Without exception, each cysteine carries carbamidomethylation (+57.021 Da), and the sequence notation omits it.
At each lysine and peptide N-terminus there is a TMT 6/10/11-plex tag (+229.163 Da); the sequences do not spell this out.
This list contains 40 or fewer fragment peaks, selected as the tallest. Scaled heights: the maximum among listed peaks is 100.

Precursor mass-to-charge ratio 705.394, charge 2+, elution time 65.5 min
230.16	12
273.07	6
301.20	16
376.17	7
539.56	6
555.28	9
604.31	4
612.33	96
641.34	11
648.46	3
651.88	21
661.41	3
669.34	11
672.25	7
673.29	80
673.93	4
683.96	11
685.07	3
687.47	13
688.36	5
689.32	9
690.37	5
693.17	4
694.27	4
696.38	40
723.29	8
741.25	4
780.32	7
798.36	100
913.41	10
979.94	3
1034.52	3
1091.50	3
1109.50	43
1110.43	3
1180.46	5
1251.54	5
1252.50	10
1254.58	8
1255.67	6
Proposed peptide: APVDGW(ox)YK [highly likely]
Modified residues: oxidation on W6
Matched intensity: 62%
Bonds covered: 5 of 7
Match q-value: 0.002
Source protein: Protein kinase C gamma type (Prkcg, P63318)
Position in protein: 269-276
Measured neutral mass: 1408.773 Da
Stretches of unproven order: P2-V3, W6-Y7
Ion assignments:
230.16	12 unassigned
273.07	6 a1
301.20	16 b1
376.17	7 y1
539.56	6 unassigned
555.28	9 y7^2
604.31	4 unassigned
612.33	96 b4
641.34	11 a5
648.46	3 unassigned
651.88	21 unassigned
661.41	3 unassigned
669.34	11 b5
672.25	7 unassigned
673.29	80 unassigned
673.93	4 unassigned
683.96	11 unassigned
685.07	3 unassigned
687.47	13 unassigned
688.36	5 unassigned
689.32	9 unassigned
690.37	5 unassigned
693.17	4 unassigned
694.27	4 unassigned
696.38	40 precursor-18^2
723.29	8 y3-18
741.25	4 y3
780.32	7 y4-18
798.36	100 y4
913.41	10 y5
979.94	3 unassigned
1034.52	3 b7
1091.50	3 y7-18
1109.50	43 y7
1110.43	3 y7 isotope
1180.46	5 unassigned
1251.54	5 unassigned
1252.50	10 unassigned
1254.58	8 unassigned
1255.67	6 unassigned

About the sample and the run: This sample is of Mus musculus origin. Sample details: strain: C57BL/6J background; material: hippocampus; time: postnatal day 20; extract: total proteome (phospho-enrichment flow-through), high-pH reversed-phase fraction; tmt mix: 5 control and 5 Ndr1/2 double knockout hippocampi; fraction: high-pH fraction 4. Protein digestion was performed with trypsin. Data were collected with CID fragmentation on Orbitrap Eclipse. Fragment m/z values are accurate only to about 0.5.